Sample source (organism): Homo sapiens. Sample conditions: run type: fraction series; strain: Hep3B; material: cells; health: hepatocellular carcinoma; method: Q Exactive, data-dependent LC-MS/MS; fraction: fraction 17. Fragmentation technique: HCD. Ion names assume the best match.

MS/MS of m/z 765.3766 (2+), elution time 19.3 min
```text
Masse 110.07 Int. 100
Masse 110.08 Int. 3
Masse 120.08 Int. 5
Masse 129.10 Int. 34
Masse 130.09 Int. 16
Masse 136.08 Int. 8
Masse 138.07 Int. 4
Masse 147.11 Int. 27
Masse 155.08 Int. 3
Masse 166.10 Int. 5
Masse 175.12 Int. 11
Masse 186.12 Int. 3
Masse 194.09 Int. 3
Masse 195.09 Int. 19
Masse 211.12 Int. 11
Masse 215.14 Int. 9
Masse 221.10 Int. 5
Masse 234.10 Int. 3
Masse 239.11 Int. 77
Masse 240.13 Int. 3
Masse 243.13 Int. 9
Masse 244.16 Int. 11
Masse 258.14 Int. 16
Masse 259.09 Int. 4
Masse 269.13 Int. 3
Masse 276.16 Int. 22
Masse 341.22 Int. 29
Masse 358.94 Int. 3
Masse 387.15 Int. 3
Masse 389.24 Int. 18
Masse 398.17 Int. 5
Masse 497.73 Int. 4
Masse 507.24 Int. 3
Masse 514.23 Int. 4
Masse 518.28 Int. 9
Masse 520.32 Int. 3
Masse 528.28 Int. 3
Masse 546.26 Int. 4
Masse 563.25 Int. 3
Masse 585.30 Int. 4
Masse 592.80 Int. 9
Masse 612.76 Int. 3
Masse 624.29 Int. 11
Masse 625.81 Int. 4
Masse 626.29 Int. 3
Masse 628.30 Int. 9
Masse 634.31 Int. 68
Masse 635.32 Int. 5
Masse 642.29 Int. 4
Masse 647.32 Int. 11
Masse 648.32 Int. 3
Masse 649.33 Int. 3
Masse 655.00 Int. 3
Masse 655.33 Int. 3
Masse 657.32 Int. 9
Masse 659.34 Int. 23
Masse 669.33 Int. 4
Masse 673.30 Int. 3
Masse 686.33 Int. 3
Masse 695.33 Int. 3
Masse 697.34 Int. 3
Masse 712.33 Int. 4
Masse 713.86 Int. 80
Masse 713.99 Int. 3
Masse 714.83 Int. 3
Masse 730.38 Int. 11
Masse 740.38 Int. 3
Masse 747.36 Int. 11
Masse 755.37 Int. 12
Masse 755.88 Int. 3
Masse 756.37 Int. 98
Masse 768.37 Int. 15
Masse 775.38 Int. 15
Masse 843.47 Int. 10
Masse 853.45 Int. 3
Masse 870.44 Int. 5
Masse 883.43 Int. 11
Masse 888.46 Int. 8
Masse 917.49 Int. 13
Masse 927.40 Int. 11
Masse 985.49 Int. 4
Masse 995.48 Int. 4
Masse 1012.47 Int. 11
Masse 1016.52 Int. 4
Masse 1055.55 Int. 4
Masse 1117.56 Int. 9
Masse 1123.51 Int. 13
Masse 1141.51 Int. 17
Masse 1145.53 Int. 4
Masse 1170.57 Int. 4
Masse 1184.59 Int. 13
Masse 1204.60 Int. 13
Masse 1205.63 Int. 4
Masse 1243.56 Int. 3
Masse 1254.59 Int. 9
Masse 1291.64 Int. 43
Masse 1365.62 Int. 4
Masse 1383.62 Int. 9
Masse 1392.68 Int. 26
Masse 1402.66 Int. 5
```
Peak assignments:
147.11  y1 +K
276.16  y2 +E
389.24  y3 +L
518.28  y4 +E
647.32  y5 +E
775.38  y6 +Q
888.46  y7 +L
1016.52  y8 +Q
1117.56  y9 +T
1204.60  y10 +S
1291.64  y11 +S
1392.68  y12 +T
239.11  b2 +HT
514.23  b5 +SST
642.29  b6 +Q
755.37  b7 +L
883.43  b8 +Q
1012.47  b9 +E
1141.51  b10 +E
1254.59  b11 +L
1383.62  b12 +E
129.10  y1-H2O
130.09  y1-NH3
258.14  y2-H2O
870.44  y7-H2O
221.10  b2-H2O
497.73  b9-H2O²⁺
1123.51  b10-H2O
1365.62  b12-H2O
211.12  a2
756.37  parent-H2O²⁺
215.14  internal EL-CO
243.13  internal EL
259.09  internal EE
387.15  internal QEE
110.07  imm H
Possible peptides:
1. HTSSTQLQEELEK | 0.99
Theoretical neutral mass: 1528.7369 Da
Error: +1.1 ppm
Intensity explained: 57%
Organism: Homo sapiens
Measured neutral mass: 1528.739 Da